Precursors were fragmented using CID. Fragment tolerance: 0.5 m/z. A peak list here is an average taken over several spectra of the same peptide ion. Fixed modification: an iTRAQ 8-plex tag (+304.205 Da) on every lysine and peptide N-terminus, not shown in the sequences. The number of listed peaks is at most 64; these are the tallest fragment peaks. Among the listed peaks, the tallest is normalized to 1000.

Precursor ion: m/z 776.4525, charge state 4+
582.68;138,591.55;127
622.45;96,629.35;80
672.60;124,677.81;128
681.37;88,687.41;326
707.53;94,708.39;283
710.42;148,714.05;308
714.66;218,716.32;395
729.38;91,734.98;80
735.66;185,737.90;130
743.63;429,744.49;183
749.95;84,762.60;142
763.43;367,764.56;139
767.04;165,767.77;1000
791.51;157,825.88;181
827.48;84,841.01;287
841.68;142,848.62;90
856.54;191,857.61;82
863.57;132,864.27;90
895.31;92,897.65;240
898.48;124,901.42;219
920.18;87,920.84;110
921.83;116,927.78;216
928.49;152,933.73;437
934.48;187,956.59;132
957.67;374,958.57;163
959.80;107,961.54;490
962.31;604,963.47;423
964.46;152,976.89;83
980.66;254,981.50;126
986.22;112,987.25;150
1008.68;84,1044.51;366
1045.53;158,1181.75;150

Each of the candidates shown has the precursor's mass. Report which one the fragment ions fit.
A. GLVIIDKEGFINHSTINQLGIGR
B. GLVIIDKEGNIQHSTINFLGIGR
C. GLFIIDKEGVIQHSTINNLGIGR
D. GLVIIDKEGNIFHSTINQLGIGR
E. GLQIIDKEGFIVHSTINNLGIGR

Answer: C
Number of matched b and y ions: 9 for A, 7 for B, 26 for C, 7 for D and 17 for E.

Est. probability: 0.99
Peak annotations:
y11^2+ 591.55
b3 622.45
y6 629.35
b13^3+ 687.41
b14^3+ 716.32
b4 735.66
y7 743.63
y7 iso1 744.49
b8^2+ 763.43
b5 848.62
y8 856.54
y8 iso1 857.61
b11^2+ 897.65
y9 957.67
y9 iso1 958.57
b12^2+ 961.54
y10 1044.51
y10 iso1 1045.53
y11 1181.75